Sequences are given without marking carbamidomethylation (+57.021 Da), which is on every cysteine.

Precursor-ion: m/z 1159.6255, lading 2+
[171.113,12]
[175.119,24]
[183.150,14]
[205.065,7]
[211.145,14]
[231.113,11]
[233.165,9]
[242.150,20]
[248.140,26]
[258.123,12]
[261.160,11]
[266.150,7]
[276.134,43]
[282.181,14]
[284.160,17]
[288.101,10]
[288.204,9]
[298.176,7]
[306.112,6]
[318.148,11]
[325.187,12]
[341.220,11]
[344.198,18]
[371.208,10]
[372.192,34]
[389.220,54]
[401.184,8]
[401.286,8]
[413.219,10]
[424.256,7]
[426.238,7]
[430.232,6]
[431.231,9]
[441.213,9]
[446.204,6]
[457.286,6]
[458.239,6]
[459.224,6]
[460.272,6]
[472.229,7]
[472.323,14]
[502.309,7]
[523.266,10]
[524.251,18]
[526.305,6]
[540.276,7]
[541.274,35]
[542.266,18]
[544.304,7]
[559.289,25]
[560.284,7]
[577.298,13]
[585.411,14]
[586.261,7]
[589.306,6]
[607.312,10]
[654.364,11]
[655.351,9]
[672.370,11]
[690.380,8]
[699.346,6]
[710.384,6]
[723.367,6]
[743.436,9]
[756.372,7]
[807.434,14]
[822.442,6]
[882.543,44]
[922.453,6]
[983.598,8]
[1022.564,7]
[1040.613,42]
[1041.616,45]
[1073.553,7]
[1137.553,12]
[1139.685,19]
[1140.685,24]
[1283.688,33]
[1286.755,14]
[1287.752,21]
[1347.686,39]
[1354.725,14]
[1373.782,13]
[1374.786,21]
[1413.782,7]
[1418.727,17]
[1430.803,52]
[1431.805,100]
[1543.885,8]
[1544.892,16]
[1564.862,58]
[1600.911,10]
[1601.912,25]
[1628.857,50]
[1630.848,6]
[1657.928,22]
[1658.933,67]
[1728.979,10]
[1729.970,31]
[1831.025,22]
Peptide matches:
1. QFISTLPIAPLSQDSIM[Oxidation]ELAK (99%)
Theoretical neutral mass: 2317.2239 Da; Precursor mass error: +5.4 ppm; Matched intensity: 32%; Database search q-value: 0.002
Matched peaks: a2 at 248.14, b2-H2O at 258.12, b2 at 276.13, internal-PIA at 282.18, internal-PLS at 298.18, b3-H2O at 371.21, b3-NH3 at 372.19, b3 at 389.22, internal-PLSQ at 426.24, b4-H2O at 458.24, b4-NH3 at 459.22, y4 at 460.27, b5-H2O at 559.29, b5 at 577.30, y5-H2O at 589.31, y5 at 607.31, b6-H2O at 672.37, b6 at 690.38, y7 at 807.43, y8 at 922.45, y10-CH4SO at 1073.55, y10 at 1137.55, y12-CH4SO at 1283.69, y12 at 1347.69, y13-CH4SO at 1354.73, y13 at 1418.73, y15-CH4SO at 1564.86, y15 at 1628.86

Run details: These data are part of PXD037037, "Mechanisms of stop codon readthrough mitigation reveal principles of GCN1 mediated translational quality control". Species listed for the study: Caenorhabditis elegans and Homo sapiens. The protein sample was treated with trypsin for digestion. Instrument: Q Exactive HF (fragmentation by HCD).